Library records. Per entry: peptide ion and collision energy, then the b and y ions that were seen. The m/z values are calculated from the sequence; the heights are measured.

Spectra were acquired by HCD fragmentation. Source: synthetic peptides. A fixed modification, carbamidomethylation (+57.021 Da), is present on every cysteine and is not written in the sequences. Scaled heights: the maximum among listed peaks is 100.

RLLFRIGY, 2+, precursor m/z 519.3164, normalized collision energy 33
182.081 100 y1
239.103 56 y2
270.192 6 b2
343.727 72 b5 2+
352.187 7 y3
383.277 34 b3
428.779 24 b7 2+
530.345 24 b4
655.356 30 y5
768.440 63 y6
881.524 69 y7

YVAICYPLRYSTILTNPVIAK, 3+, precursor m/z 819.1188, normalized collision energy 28
147.113 7 y1
218.150 13 y2
263.139 64 b2
331.234 13 y3
334.176 55 b3
447.260 5 b4
527.355 21 y5
607.291 3 b5
641.398 9 y6
738.433 3 y13 2+
742.446 20 y7
794.975 1 y14 2+
843.501 33 y15 2+
855.530 20 y8
925.033 30 y16 2+
968.614 7 y9
1005.048 71 y17 2+
1061.590 33 y18 2+
1069.662 5 y10
1097.109 100 y19 2+
1136.592 3 b9
1146.643 5 y20 2+
1156.694 3 y11
1319.757 1 y12
1487.735 3 b12

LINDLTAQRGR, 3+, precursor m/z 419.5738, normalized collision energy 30
175.119 3 y1
227.175 4 b2
232.140 2 y2
294.172 1 y5 2+
344.696 3 y6 2+
401.238 33 y7 2+
458.752 9 y8 2+
515.773 100 y9 2+
572.315 29 y10 2+
587.337 1 y5
688.385 2 y6

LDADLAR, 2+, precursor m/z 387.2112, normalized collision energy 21
175.119 3 y1
229.118 48 b2
246.156 6 y2
273.156 1 y5 2+
300.155 4 b3
359.240 17 y3
415.182 3 b4
474.267 20 y4
545.304 100 y5
660.331 79 y6

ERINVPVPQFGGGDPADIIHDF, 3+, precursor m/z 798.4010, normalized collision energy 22
166.086 4 y1
355.203 7 b6 2+
404.737 4 b7 2+
418.172 4 y3
453.264 2 b8 2+
464.232 11 y8 2+
517.293 7 b9 2+
531.256 4 y4
590.827 12 b10 2+
607.278 4 y12 2+
612.346 18 b5
619.338 7 b11 2+
644.340 2 y5
647.849 4 b12 2+
676.359 4 b13 2+
680.812 11 y13 2+
733.873 7 b14 2+
759.367 2 y6
793.368 100 y15 2+
808.468 77 b7
891.428 11 y17 2+
927.457 18 y8
931.973 4 b18 2+
988.515 4 b19 2+
1033.579 11 b9
1042.484 2 y9
1099.505 4 y10
1156.527 5 y11
1180.647 2 b10
1213.548 12 y12
1360.617 7 y13
1466.739 2 b14
1585.728 4 y15

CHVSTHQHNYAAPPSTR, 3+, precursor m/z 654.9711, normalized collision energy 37
175.119 16 y1
279.156 6 y5 2+
298.097 100 b2
397.165 27 b3
460.251 22 y4
494.214 6 b8 2+
551.236 23 b9 2+
557.304 83 y5
628.341 41 y6
632.767 8 b10 2+
699.378 50 y7
722.304 5 b6
783.874 9 y14 2+
833.408 17 y15 2+
850.362 14 b7
862.442 44 y8
976.485 50 y9
1113.544 23 y10

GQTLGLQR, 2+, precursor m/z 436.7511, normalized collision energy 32
175.119 16 y1
186.087 38 b2
287.135 12 b3
293.687 2 y5 2+
303.178 9 y2
416.262 9 y3
473.283 100 y4
586.367 46 y5
687.415 85 y6

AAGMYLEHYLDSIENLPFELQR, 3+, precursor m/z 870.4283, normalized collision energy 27
143.081 2 b2
175.119 3 y1
200.103 2 b3
303.178 2 y2
331.143 2 b4
395.216 24 y6 2+
416.262 4 y3
451.758 2 y7 2+
494.207 2 b5
545.304 4 y4
607.291 1 b6
632.787 3 b11 2+
676.303 8 b12 2+
692.373 6 y5
732.845 2 b13 2+
789.425 100 y6
797.366 7 b14 2+
854.388 5 b15 2+
873.392 2 b8
902.509 6 y7
910.930 15 b16 2+
1016.552 12 y8
1036.456 3 b9
1145.595 10 y9
1149.540 5 b10
1264.567 5 b11
1351.599 6 b12
1464.683 2 b13
1593.725 2 b14
1707.768 1 b15
1820.852 2 b16

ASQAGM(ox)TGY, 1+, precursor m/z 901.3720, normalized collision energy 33
159.076 28 b2
182.081 49 y1
239.103 24 y2
287.135 79 b3
340.150 100 y3
358.172 65 b4
415.194 56 b5
487.186 71 y4
544.207 65 y5
562.229 36 b6
615.244 50 y6
663.277 22 b7